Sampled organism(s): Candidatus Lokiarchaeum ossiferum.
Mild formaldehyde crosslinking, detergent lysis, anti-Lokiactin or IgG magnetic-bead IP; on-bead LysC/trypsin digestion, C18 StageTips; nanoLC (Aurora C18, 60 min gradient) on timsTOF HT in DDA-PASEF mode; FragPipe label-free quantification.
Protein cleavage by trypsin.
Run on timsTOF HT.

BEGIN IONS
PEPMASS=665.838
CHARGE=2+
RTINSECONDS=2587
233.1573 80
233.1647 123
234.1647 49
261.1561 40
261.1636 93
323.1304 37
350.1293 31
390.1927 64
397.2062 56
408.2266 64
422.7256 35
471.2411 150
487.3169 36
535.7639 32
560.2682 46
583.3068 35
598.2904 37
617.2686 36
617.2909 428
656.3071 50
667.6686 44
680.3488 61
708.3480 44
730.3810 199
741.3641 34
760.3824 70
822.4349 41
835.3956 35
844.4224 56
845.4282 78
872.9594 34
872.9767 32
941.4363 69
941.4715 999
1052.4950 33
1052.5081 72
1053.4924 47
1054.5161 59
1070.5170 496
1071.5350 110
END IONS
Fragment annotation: y3 at 397.2062, y4 at 560.2682, y5 at 617.2909, y6 at 730.3810, y7 at 844.4224, y8 at 941.4715, y8²⁺ at 471.2411, y9 at 1070.5170, y9²⁺ at 535.7639, b2 at 261.1561, y9-H2O at 1052.5081, y9-NH3 at 1053.4924, y10-H2O²⁺ at 583.3068, a2 at 233.1647
Proposed sequence: FIEPNLGYYSK - very high, 99%
PTMs: none
Molecular formula: C64H91N13O18
Monoisotopic mass: 1329.6605 Da
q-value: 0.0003
Source protein: CR-type domain-containing protein (NEF87_000991, A0ABY6HMQ9)
Residues: 283-293
Observed mass: 1329.661 Da
Order not shown by the fragments: F1-I2, Y9-K11